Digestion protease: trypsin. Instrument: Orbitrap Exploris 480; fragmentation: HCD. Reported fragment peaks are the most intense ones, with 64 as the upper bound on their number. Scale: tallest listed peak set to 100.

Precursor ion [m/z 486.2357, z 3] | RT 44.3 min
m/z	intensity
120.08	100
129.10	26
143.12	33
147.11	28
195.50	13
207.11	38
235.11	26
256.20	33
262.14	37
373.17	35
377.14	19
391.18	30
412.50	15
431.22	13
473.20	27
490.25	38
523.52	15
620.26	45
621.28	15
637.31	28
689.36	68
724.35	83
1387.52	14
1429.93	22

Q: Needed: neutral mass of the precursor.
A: 1455.685 Da. Working: subtract the proton mass 1.00728 from the m/z, then multiply by 3.

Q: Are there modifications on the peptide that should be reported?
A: Modifications to report: none.

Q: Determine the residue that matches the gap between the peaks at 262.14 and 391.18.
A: The residue matching the gap of 129.04 is glutamate (E), residue mass 129.04.

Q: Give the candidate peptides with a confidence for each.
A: DKNDFISFVEDK (confidence 0.99)

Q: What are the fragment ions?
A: 120.08 imm F | 129.10 y1-H2O | 147.11 y1 | 207.11 int SF-CO | 235.11 int SF | 262.14 y2 | 373.17 y3-H2O | 377.14 int NDF | 391.18 y3 | 473.20 b4 | 490.25 y4 | 620.26 b5 | 637.31 y5 | 724.35 y6

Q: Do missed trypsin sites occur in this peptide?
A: missed=1; after K2.

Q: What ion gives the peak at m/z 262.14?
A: The ion observed at m/z 262.14 is y2. It represents the last 2 residues (DK), charge 1+.